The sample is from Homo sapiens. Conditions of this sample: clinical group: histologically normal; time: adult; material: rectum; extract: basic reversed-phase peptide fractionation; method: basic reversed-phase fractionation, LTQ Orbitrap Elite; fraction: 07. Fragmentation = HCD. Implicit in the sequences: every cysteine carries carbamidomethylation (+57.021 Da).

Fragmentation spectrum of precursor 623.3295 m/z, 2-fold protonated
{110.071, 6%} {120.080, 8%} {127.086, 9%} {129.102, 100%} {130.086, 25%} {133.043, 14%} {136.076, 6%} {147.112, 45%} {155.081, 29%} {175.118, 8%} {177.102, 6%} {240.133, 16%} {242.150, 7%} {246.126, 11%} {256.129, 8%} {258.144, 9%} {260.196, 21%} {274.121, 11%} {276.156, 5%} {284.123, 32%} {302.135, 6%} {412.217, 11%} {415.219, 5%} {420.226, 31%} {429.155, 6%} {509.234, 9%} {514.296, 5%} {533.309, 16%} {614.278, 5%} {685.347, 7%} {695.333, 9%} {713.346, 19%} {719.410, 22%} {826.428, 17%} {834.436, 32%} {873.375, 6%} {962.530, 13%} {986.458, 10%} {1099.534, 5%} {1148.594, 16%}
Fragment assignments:
mz,ion
147.11,y1
260.20,y2
420.23,y3
533.31,y4
719.41,y6
834.44,y7
962.53,y8
1148.59,y10
155.08,b2
284.12,b3
412.22,b4
614.28,b6
713.35,b7
826.43,b8
986.46,b9
1099.53,b10
129.10,y1-H2O
130.09,y1-NH3
509.23,b5-H2O
695.33,b7-H2O
127.09,a2
256.13,a3
685.35,a7
240.13,internal EK-H2O
246.13,internal IC-CO
258.14,internal EK
274.12,internal IC
302.14,internal DSV
415.22,internal DSVI
133.04,imm. C(cam)
Rank 1: PGEKDSVICLK, very high
Mods: only the fixed ones
Formula: C53H92N14O18S
Calculated monoisotopic mass: 1244.6435 Da
Error: +0.8 ppm
Bonds covered: 10 of 10
Protein match: Complement decay-accelerating factor (CD55, P08174)
Location: 73-83
Organism: Homo sapiens
Order not shown by the fragments: none